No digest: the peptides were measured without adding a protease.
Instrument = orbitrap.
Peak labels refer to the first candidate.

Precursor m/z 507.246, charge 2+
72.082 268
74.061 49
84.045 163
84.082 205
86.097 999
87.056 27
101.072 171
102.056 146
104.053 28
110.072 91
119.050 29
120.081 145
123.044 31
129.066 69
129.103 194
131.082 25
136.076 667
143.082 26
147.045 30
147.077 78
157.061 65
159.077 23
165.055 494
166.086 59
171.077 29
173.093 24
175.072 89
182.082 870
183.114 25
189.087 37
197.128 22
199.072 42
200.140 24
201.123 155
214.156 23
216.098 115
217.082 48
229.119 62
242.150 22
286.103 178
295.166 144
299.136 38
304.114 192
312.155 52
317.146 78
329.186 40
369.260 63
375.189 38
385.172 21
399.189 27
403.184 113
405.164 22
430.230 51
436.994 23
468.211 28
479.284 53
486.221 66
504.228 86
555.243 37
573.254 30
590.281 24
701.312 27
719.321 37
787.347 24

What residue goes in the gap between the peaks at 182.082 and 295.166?
For a gap of 113.084, the match is leucine or isoleucine (L/I), with residue mass 113.084.

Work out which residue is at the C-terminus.
Tyrosine, Y.

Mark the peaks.
182.082	y1
295.166	y2
175.072	b2
304.114	b3
403.184	b4
504.228	b5
719.321	b7
157.061	b2-H2O
286.103	b3-H2O
385.172	b4-H2O
486.221	b5-H2O
573.254	b6-H2O
701.312	b7-H2O
147.077	a2
375.189	a4
171.077	internal-TS-H2O
183.114	internal-VT-H2O
189.087	internal-TS
199.072	internal-SE-H2O
201.123	internal-VT
214.156	internal-QL-CO
216.098	internal-SQ
217.082	internal-SE
229.119	internal-EV
242.150	internal-QL
299.136	internal-TSQ-H2O
317.146	internal-TSQ
430.230	internal-TSQL
72.082	Imm-V
74.061	Imm-T
84.045	Imm-E-H2O
86.097	Imm-L/I
101.072	Imm-Q
102.056	Imm-E
136.076	Imm-Y

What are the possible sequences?
* SSEVTSQLY (99%)